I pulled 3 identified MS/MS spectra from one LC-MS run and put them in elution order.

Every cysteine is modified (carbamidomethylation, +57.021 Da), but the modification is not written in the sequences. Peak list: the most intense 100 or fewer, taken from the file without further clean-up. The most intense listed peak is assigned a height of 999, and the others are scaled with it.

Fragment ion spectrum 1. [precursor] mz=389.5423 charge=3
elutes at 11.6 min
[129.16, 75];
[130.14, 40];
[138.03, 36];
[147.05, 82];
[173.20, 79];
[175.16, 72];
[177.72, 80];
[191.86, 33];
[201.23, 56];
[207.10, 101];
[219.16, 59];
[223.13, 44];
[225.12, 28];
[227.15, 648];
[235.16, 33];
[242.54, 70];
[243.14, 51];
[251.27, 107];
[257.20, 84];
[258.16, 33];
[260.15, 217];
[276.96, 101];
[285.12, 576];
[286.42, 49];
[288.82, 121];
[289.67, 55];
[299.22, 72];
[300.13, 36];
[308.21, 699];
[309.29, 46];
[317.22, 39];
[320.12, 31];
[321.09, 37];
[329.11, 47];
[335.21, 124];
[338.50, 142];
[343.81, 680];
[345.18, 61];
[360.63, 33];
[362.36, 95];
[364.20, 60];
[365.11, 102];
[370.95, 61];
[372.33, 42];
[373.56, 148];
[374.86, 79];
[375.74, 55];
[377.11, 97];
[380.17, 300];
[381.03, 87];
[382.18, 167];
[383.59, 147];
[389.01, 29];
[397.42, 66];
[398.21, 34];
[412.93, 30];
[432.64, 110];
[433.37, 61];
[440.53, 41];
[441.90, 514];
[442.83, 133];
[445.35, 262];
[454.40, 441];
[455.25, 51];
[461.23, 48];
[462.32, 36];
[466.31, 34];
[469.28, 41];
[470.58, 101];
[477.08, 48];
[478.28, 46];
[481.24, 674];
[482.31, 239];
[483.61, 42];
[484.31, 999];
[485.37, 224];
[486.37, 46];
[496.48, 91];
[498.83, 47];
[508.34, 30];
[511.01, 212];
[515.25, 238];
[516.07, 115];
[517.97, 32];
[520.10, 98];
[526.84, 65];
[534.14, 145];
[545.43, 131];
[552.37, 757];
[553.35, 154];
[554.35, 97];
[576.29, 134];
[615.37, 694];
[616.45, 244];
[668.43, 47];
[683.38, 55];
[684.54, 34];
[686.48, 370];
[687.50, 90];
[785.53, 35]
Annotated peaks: y1+ +K = 147.05; y2+ +I = 260.15; y4+ +SH = 484.31; y5+ +M = 615.37; y5++ = 308.21; y6+ +A = 686.48; y6++ = 343.81; y7+ +V = 785.53; y8++ +P = 441.90; y9++ +F = 515.25; b2+ +HF = 285.12; b3+ +P = 382.18; b4+ +V = 481.24; b5+ +A = 552.37; b5++ = 276.96; b6+ +M = 683.38; b8++ +SH = 454.40; b9++ +I = 511.01; y4-H2O+ = 466.31; b3-H2O+ = 364.20; b8-H2O++ = 445.35; p-H2O+++ = 383.59; b4+ isotope = 482.31; y4+ isotope = 485.37; b5+ isotope = 553.35; y5+ isotope = 616.45; y6+ isotope = 687.50
Top hit: HFPVAMSHIK (0.99)
Chemical formula: C54H83N15O12S; Monoisotopic mass: 1165.6066 Da; Bonds covered: 8 of 9; Protein: tRNA pseudouridine synthase A, putative (Tb10.70.0780, Q38AZ7); Residues the ladder does not order: S7-H8

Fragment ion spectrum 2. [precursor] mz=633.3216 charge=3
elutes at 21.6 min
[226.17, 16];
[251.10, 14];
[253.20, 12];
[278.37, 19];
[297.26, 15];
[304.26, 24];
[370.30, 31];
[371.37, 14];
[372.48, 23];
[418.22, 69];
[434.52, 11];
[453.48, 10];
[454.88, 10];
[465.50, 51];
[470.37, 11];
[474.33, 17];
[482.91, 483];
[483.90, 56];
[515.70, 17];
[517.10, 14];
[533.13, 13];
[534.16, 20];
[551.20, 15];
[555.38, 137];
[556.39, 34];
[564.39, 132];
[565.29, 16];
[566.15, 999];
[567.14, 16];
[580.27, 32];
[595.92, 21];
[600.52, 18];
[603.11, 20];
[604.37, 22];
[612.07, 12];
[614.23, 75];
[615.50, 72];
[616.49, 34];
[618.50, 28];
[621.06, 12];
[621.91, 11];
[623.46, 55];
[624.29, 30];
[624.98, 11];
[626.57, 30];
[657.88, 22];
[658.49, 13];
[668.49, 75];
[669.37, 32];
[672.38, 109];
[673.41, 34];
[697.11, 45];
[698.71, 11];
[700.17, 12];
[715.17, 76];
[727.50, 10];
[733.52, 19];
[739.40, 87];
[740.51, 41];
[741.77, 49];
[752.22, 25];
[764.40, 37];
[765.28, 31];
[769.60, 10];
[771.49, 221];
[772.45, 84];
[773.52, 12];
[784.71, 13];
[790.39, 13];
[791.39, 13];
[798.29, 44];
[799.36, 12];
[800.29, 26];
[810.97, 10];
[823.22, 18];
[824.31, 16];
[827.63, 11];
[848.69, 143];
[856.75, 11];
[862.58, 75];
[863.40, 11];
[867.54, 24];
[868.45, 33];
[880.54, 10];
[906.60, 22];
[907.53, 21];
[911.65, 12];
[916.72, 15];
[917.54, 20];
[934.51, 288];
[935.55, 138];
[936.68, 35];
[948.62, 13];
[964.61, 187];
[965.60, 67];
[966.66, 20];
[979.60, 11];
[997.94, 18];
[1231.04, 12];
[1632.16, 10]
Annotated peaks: y2+ +ER = 304.26; y3+ +N = 418.22; y4+ +H = 555.38; y5+ +L = 668.49; y6+ +A = 739.40; y6++ = 370.30; y7+ +Q = 867.54; y8+ +P = 964.61; y8++ = 482.91; y9++ +Y = 564.39; y12++ +SDV = 715.17; y13++ +V = 764.40; b7+ = 771.49; b8+ +Y = 934.51; b10++ +PQ = 580.27; b14++ = 798.29; b8-NH3+ = 917.54; b6+ or b12++ = 672.38; y4+ isotope = 556.39; y5+ isotope = 669.37; y6+ isotope = 740.51; b7+ isotope = 772.45; b8+ isotope = 935.55; y8+ isotope = 965.60
Top hit: RDVVSDVYPQALHNER (0.99)
Chemical formula: C81H128N26O27; Monoisotopic mass: 1896.9442 Da; Bonds covered: 10 of 15; Protein: Uncharacterized protein (Tb11.01.2620, Q383J4); Residues the ladder does not order: R1-V3, S5-V7, E15-R16

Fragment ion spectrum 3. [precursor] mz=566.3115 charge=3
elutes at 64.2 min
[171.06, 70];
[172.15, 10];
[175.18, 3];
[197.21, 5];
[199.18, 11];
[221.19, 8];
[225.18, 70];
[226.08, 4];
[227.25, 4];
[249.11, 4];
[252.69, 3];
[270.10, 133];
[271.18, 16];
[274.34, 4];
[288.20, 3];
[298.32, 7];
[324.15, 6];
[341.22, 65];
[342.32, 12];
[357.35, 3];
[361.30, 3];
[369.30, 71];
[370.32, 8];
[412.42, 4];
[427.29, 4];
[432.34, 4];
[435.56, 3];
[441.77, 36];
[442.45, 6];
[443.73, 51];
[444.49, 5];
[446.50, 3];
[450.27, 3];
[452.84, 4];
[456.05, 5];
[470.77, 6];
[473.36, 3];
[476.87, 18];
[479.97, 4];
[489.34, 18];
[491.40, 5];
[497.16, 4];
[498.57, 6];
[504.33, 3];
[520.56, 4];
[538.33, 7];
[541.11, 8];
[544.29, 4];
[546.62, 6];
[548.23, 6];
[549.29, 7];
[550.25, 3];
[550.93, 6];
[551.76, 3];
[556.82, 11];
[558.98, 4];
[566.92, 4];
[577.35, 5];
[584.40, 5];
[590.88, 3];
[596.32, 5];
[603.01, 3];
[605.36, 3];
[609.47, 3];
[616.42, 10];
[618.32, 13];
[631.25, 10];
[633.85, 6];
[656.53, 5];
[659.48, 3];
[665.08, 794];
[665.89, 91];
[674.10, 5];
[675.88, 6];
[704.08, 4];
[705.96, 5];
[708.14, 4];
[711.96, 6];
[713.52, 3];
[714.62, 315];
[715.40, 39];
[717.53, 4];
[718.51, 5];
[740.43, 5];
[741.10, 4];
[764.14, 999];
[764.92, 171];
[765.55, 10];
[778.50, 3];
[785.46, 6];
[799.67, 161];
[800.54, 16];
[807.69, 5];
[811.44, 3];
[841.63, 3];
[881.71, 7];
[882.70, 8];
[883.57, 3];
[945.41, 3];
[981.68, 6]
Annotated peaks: y11++ = 665.08; y11+++ = 443.73; y12++ +V = 714.62; y13++ +V = 764.14; y14++ +A = 799.67; b2+ +VA = 171.06; b3+ +V = 270.10; b4+ +V = 369.30; a4+ = 341.22; b4+ isotope = 370.32
Top hit: VAVVPFLDMLNHSVR (0.90)
Chemical formula: C77H125N21O20S; Monoisotopic mass: 1695.9130 Da; Bonds covered: 4 of 14; Protein: SET domain-containing protein (Tb11.01.5160, Q382I1); Residues the ladder does not order: P5-R15

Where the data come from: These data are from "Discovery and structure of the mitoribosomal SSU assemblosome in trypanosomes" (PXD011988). The sample was prepared from Trypanosoma brucei brucei TREU927. Experimental condition: strain: TREU927; material: affinity-purified mitoribosomal small subunit assembly intermediate. The proteins had been digested by trypsin. The peptides were measured on LTQ Orbitrap Elite. The fragment scans are low resolution (about ±0.5 m/z).